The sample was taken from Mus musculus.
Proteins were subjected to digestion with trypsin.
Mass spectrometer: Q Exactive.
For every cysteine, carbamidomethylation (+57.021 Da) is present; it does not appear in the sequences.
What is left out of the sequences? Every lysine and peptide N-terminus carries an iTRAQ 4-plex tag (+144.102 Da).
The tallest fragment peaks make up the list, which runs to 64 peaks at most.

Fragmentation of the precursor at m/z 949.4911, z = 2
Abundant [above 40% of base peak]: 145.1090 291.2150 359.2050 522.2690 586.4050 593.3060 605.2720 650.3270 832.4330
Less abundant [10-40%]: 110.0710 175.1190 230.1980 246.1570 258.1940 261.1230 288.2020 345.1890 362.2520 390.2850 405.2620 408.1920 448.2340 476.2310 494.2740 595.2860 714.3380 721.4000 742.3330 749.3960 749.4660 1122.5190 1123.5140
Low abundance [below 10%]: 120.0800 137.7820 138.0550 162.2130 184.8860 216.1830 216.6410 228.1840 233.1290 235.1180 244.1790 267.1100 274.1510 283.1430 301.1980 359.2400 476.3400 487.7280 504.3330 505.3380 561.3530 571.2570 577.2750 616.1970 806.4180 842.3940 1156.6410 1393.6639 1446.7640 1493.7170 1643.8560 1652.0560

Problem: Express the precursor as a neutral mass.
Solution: In daltons, 1896.968, from (m/z − 1.00728) × 2.

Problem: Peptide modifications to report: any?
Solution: None.

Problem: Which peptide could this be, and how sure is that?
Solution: EAMEHPYFYPVVK 0.99

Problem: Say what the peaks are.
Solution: Imm-H at 110.0710, Imm-F at 120.0800, intact tag at 145.1090, a1 at 246.1570, b1 at 274.1510, y1 at 291.2150, b2 at 345.1890, y2 at 390.2850, PYF internal at 408.1920, a3 at 448.2340, b3 at 476.2310, PYFY internal at 571.2570, a4 at 577.2750, y4 at 586.4050, b4 at 605.2720, a5 at 714.3380, b5 at 742.3330, y5 at 749.4660, y8 at 1156.6410

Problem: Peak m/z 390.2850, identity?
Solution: Peak m/z 390.2850 -> y2: the last 2 residues (VK), charge 1+.

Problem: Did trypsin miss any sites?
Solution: No.